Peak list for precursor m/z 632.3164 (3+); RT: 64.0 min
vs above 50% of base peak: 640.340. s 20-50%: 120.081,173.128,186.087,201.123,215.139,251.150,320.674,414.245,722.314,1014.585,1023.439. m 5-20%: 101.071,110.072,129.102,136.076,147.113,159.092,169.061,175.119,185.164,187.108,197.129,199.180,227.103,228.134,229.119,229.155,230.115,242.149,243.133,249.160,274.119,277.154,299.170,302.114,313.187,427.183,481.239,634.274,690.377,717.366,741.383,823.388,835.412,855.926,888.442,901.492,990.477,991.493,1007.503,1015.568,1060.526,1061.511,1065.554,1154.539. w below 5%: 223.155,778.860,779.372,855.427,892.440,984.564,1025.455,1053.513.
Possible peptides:
1. GQLLDHDLDFTPEPAAR: confident
PTMs: none
Matched intensity: 36%
Source protein: Myeloperoxidase (MPO, P05164)
Residues: 256-272
Organism: Homo sapiens
Observed mass: 1893.927 Da
Order not fixed by the main ion series: G1-Q2, L4-D7, P12-E13, P14-A16
Fragment ions: 640.340 y6+, 414.245 y4+, 186.087 b2+, 120.081 immonium F, 320.674 y6++, 888.442 y8+, 169.061 b2-NH3+, 101.071 immonium Q, 855.926 y15++ iso1, 299.170 b3+, 110.072 immonium H, 741.383 y7+, 1154.539 b10+, 175.119 y1+, 779.372 b7+, 892.440 b8+, 855.427 y15++

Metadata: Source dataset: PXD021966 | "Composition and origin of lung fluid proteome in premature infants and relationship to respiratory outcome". Origin (species): Homo sapiens. Sample conditions: material: tracheal aspirate; clinical group: intubated premature infant with lung injury. Proteins were digested with trypsin. Spectra were recorded on Q Exactive using HCD fragmentation.